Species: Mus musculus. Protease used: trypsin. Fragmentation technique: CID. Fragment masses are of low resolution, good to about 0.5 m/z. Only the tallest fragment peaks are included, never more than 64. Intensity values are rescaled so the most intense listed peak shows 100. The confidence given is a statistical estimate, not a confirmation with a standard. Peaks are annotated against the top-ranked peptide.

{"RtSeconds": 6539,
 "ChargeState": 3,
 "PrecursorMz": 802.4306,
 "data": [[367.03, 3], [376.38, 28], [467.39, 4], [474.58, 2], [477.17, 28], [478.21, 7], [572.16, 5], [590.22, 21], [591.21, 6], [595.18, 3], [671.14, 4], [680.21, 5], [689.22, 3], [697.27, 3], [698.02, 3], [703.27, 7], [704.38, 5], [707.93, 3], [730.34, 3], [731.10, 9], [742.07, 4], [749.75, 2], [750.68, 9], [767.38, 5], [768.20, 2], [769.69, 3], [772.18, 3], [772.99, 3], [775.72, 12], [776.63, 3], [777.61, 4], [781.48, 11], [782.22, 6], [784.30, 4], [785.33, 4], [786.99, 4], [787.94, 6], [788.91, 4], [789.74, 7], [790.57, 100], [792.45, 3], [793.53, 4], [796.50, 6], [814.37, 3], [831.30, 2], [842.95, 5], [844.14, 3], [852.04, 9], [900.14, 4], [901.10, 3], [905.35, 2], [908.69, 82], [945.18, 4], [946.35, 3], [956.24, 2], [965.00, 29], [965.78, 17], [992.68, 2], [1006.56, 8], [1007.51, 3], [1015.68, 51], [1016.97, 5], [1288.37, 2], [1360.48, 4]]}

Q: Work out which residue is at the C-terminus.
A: Lysine, symbol K.

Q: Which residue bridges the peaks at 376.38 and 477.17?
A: It works out to 100.79, which fits threonine (T) (residue mass 101.05).

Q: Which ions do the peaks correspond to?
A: y1 = 376.38, y2 = 477.17, y2 13C = 478.21, y3 = 590.22, y3 13C = 591.21, y4 = 703.27, b11(2+) = 731.10, b12-H2O(2+) or b12-NH3(2+) = 750.68, y5-NH3 = 814.37, y5 = 831.30, b14(2+) = 852.04, b15(2+) = 908.69, b16(2+) = 965.00, b17(2+) = 1015.68, b9 = 1288.37

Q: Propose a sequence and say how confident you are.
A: [+229.1629]-FGTYENFEAATGGQLLTK[+229.1629], probability 99%

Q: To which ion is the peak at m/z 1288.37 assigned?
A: m/z 1288.37 is identified as b9, representing the first 9 residues (FGTYENFEA), charge 1+.

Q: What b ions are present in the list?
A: b9, b11, b14, b15, b16 and b17.

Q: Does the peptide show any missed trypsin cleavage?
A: No missed cleavages.